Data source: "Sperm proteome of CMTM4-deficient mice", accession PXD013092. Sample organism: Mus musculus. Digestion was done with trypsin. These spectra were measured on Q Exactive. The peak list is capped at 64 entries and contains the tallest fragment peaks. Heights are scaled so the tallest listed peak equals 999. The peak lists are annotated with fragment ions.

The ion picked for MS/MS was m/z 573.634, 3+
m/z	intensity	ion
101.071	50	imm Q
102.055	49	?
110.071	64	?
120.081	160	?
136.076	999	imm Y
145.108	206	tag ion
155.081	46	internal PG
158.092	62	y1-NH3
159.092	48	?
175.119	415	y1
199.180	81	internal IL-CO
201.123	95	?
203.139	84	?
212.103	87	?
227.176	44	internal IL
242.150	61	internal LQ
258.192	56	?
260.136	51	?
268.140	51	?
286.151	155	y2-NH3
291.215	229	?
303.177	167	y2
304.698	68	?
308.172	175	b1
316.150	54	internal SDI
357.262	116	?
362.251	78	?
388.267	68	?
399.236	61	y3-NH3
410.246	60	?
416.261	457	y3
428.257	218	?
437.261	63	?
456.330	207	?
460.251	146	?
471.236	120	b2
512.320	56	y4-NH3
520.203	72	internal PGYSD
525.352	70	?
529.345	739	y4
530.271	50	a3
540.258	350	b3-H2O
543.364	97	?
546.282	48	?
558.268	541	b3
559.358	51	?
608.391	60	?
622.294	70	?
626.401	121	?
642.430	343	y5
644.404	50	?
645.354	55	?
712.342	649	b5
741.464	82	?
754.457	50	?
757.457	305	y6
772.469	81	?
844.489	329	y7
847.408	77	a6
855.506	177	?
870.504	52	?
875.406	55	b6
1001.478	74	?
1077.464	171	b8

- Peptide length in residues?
  The peptide has 13 residues.

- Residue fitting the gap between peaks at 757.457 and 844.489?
  Spacing 87.032 -> serine (S), residue mass 87.032.

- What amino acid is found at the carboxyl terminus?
  Arginine, i.e. R.

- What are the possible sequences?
    (+144.10)-YYSPGYSDILLQR [firm]